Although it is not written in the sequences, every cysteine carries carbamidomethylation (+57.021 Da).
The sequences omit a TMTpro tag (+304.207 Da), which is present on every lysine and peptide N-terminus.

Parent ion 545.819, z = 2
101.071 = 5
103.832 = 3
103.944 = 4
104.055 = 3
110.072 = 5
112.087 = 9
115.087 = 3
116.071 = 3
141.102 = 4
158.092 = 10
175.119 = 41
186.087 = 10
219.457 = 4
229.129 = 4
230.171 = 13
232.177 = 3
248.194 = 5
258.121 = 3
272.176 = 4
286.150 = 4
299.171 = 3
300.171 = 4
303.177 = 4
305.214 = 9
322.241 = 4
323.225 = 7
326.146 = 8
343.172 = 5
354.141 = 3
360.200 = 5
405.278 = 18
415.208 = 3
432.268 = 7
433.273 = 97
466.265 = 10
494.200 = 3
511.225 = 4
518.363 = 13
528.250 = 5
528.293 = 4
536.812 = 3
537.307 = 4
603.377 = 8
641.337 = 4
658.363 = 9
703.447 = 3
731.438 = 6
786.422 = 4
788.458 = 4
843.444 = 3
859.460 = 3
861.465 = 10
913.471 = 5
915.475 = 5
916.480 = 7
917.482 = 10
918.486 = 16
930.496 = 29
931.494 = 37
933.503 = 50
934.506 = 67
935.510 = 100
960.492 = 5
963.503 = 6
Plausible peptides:
* QIGQGQR: 95%
Theoretical neutral mass: 1089.6215 Da
Share of listed intensity explained: 36%
Backbone bonds with an ion: 5 of 6
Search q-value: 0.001
Measured neutral mass: 1089.623 Da
Order taken from the database: I2-G3
Peak identities:
* 101.071 = immonium Q
* 112.087 = immonium R-NH3
* 158.092 = y1-NH3
* 175.119 = y1
* 286.150 = y2-NH3
* 299.171 = internal IGQ
* 303.177 = y2
* 305.214 = whole tag
* 343.172 = y3-NH3
* 360.200 = y3
* 405.278 = a1
* 433.273 = b1
* 518.363 = a2
* 528.250 = y5-NH3
* 536.812 = p-H2O^2
* 537.307 = p-NH3^2
* 603.377 = b3
* 641.337 = y6-NH3
* 658.363 = y6
* 703.447 = a4
* 731.438 = b4
* 788.458 = b5

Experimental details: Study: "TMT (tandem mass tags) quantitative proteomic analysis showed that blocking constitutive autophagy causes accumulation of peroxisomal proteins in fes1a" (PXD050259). Sample from Arabidopsis thaliana. Sample details: material: seedlings; medium: MS solid medium. Enzyme used for proteolysis: trypsin. Precursors were fragmented using HCD; instrument: Q Exactive HF.